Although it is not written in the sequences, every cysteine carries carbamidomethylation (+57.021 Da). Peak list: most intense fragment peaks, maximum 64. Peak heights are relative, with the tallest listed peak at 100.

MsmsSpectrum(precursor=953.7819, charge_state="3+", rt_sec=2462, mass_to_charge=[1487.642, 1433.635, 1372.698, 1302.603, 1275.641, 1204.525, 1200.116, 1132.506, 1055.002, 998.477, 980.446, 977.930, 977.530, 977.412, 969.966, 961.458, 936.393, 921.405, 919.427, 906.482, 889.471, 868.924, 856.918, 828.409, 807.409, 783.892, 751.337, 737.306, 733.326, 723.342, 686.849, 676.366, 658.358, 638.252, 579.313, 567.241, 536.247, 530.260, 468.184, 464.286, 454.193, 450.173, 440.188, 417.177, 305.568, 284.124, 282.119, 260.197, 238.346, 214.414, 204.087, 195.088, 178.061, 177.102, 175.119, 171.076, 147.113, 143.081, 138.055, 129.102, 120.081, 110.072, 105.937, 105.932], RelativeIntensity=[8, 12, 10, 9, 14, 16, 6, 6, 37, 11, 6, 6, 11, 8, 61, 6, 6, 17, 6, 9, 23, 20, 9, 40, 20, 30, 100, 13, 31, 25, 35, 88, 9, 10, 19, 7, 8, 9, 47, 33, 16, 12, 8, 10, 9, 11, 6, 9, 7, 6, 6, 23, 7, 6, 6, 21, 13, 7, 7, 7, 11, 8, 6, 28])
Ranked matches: {"GHSGEP[Oxidation]GLP[Oxidation]GP[Oxidation]P[Oxidation]GP[Oxidation]P[Oxidation]GPP[Oxidation]GQAVMPDGFIK": "favoured"}
Interpreted peaks: b8+ at 751.337, y6+ at 676.366, y19++ at 969.966, b5+ at 468.184, y16++ at 828.409, y21++ at 1055.002, y13++ at 686.849, y4+ at 464.286, b8-H2O+ at 733.326, a8+ at 723.342, b2+ at 195.088, int(P[Oxidation]G) at 171.076, y7+ at 807.409, y5+ at 579.313, b10+ at 921.405, b13+ at 1204.525, int(P[Oxidation]GP[Oxidation]P[Oxidation]G) at 454.193, y12+ at 1275.641, y1+ at 147.113, b5-H2O+ at 450.173, y20++ at 998.477, int(P[Oxidation]GP[Oxidation]) at 284.124, F immonium at 120.081, int(PDGF) at 417.177, b7+ at 638.252, y13+ at 1372.698, y6-H2O+ at 658.358, y17++ at 856.918, y8+ at 906.482, int(PDGFI) at 530.260, y2+ at 260.197, a5+ at 440.188, b16+ at 1487.642, H immonium at 110.072, y1-H2O+ at 129.102, int(P[Oxidation]GP[Oxidation]P[Oxidation]GP[Oxidation]) at 567.241, int(P[Oxidation]G-CO) at 143.081, b24-NH3++ at 1132.506, b3+ at 282.119, y19-NH3++ at 961.458

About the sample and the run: The sample derives from Mus musculus. Experimental condition: treatment: pulsed SILAC heavy lysine diet. Protein cleavage by trypsin. Method used for fragmentation: HCD.